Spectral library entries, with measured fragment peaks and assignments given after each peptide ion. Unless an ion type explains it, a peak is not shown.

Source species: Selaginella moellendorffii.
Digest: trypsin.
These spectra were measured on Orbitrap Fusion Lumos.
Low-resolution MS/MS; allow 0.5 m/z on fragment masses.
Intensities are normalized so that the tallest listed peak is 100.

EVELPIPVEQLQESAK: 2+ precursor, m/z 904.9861
> 340.28;3 (b3-18)
> 358.25;4 (b3)
> 453.33;5 (b4-18)
> 471.41;5 (b4)
> 550.41;3 (b5-18)
> 564.91;6 (y10^2)
> 568.48;4 (b5)
> 653.55;3 (a6)
> 663.60;4 (b6-18)
> 670.17;14 (y12^2)
> 675.56;2 (y6)
> 681.56;13 (b6)
> 682.52;3 (b6 13C)
> 726.71;23 (y13^2)
> 791.28;8 (y14^2)
> 803.66;3 (y7)
> 877.67;4 (b8)
> 878.81;2 (b8 13C)
> 932.71;6 (y8)
> 933.71;2 (y8 13C)
> 1006.74;2 (b9)
> 1128.87;100 (y10)
> 1129.84;33 (y10 13C)
> 1241.84;4 (y11)
> 1242.93;2 (y11 13C)
> 1247.85;2 (b11)
> 1338.97;86 (y12)
> 1339.97;34 (y12 13C)
> 1452.07;6 (y13)
> 1453.11;2 (y13 13C)
Reliability: 99%

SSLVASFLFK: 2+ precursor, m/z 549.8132
> 270.28;17 (b3-18)
> 288.18;14 (b3)
> 294.22;8 (y2)
> 321.32;5 (y5^2)
> 359.24;12 (a4)
> 387.27;33 (b4)
> 407.37;5 (y3)
> 458.35;12 (b5)
> 462.96;27 (y8^2)
> 527.35;13 (b6-18)
> 541.06;100 (precursor-18^2)
> 641.49;32 (y5)
> 642.58;8 (y5 13C)
> 712.55;100 (y6)
> 713.53;50 (y6 13C)
> 805.68;8 (b8)
> 811.63;53 (y7)
> 924.76;23 (y8)
> 925.73;7 (y8 13C)
> 952.74;9 (b9)
> 953.74;5 (b9 13C)
Reliability: 99%